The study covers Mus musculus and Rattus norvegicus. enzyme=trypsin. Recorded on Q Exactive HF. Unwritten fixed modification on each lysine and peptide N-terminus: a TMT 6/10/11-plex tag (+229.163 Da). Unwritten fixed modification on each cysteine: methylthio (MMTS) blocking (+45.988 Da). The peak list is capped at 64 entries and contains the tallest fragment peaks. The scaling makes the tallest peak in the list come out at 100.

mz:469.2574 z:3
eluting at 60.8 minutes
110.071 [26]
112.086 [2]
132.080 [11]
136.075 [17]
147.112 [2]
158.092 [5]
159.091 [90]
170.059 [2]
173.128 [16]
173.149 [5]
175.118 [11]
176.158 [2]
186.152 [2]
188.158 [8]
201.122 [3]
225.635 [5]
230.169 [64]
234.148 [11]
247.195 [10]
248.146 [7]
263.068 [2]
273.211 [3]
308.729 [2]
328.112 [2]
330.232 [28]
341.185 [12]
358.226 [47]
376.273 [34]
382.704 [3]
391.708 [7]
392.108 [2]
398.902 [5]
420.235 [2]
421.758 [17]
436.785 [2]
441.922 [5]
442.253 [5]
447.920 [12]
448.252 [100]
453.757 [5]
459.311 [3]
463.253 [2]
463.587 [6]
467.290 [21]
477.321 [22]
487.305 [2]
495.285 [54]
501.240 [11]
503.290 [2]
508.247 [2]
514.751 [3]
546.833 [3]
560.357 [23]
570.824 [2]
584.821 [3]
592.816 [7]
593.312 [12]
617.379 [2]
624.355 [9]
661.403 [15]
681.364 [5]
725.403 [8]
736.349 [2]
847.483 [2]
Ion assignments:
imm. W 159.091
whole tag 230.169
b2 495.285
b1 358.226
y1 376.273
a1 330.232
imm. H 110.071
y3-CH4SO 560.357
y2 477.321
a2 467.290
y4-CH4SO 661.403
b3++ 341.185
y3 624.355
y4 725.403
b2++ 248.146
b4++ 391.708
precursor-NH3+++ 463.587
b3 681.364
y2-H2O 459.311
b4-H2O++ 382.704
precursor-H2O+++ 463.253
y5-CH4SO 847.483
Top candidate: QHWTM[+15.9949]TK - confident, 99%
Elemental formula: C57[13C]8H102N14[15N]2O16S
Monoisotopic mass: 1404.7590 Da
Error: -6.1 ppm
Bonds covered: 6 of 6
Observed mass: 1404.750 Da